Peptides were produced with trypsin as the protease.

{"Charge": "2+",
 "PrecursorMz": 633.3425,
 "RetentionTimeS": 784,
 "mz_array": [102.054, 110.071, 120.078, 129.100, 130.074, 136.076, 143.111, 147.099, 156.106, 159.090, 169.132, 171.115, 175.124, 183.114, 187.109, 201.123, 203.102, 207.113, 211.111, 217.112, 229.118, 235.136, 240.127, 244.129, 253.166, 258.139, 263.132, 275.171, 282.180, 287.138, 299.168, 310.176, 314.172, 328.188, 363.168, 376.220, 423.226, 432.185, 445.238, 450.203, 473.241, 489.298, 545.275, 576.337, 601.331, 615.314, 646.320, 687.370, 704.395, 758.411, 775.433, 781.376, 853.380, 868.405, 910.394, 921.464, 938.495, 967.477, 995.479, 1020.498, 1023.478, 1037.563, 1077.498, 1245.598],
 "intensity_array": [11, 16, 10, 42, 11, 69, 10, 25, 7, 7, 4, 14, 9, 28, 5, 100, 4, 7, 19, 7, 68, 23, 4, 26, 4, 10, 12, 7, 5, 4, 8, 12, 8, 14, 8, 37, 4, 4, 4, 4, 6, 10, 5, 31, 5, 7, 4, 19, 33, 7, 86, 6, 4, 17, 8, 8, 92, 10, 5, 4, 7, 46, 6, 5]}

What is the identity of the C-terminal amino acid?
Residue: lysine (K).

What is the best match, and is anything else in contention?
  EVVYAQSITQK [0.99]

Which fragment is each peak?
- 275.171: y2
- 376.220: y3
- 576.337: y5
- 704.395: y6
- 775.433: y7
- 938.495: y8
- 1037.563: y9
- 229.118: b2
- 328.188: b3
- 687.370: y6-NH3
- 758.411: y7-NH3
- 921.464: y8-NH3
- 211.111: b2-H2O
- 310.176: b3-H2O
- 473.241: b4-H2O
- 102.054: a1
- 201.123: a2
- 287.138: AQS internal
- 363.168: YAQ internal
- 136.076: imm. Y

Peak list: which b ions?
b2 and b3.

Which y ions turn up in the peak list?
y2, y3, y5, y6, y7, y8 and y9.